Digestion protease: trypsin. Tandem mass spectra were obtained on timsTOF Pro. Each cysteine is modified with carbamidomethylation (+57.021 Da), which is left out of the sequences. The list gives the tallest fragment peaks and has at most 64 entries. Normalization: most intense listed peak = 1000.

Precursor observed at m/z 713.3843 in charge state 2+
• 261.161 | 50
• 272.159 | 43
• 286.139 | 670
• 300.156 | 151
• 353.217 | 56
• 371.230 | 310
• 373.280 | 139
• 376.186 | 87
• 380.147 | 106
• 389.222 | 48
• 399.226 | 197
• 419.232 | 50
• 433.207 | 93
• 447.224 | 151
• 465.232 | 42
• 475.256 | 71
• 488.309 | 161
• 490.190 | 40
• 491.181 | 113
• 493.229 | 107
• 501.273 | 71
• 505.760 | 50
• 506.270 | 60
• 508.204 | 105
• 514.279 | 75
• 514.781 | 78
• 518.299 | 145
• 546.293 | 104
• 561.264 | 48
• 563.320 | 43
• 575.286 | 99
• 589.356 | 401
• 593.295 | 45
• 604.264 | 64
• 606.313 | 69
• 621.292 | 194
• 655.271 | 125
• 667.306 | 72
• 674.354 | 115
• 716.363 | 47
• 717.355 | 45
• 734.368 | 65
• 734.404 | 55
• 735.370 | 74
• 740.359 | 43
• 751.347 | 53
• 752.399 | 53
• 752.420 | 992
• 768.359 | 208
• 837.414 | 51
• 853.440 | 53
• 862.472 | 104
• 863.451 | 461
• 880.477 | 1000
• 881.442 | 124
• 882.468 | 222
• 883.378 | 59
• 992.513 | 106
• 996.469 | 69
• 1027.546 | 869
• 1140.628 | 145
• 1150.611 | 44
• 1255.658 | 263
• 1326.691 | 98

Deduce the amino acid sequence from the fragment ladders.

The uncharged mass of the precursor at m/z 713.3843 (2+) is 1424.754 Da.

y ladder, starting at 19.018 for water plus a proton, read from the C-terminus:
y? 373.280: +354.262 = a stretch of undetermined residues
y? 488.309: +115.029 = D
y? 589.356: +101.047 = T
y? 752.420: +163.064 = Y
y? 880.477: +128.057 = Q
y? 1027.546: +147.069 = F
y? 1140.628: +113.082 = L/I
y? 1255.658: +115.030 = D
y? 1326.691: +71.033 = A
Last y ion to whole peptide (MH+): 99.07 = V

In the b series, reading runs from the N-terminus and begins at a proton (1.007):
b? 286.139: +285.132 = a gap consistent with E + R, or V + W
b? 399.226: +113.087 = L/I
b? 546.293: +147.067 = F
b? 674.354: +128.061 = Q
b? 837.414: +163.060 = Y

Combined: VADLFQYTD<gap 354.262>. These steps give only the mass of each gap. L is written for L/I.

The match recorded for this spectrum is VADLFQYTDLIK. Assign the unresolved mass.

Gap 354.262 -> LIK (354.263)
Peptide mass: 1424.755 Da (calculated).

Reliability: 99%
Interpreted peaks: 373.280 y3, 488.309 y4, 589.356 y5, 752.420 y6, 880.477 y7, 1027.546 y8, 514.279 y8²⁺, 1140.628 y9, 1255.658 y10, 1326.691 y11, 286.139 b3, 399.226 b4, 546.293 b5, 674.354 b6, 837.414 b7, 734.404 y6-H2O, 862.472 y7-H2O, 863.451 y7-NH3, 505.760 y8-NH3²⁺, 371.230 a4, 518.299 a5, 261.161 int(LF), 300.156 int(ADL), 376.186 int(DLF), 380.147 int(YTD), 447.224 int(ADLF), 493.229 int(YTDL), 508.204 int(QYTD), 514.781 y8²⁺ iso1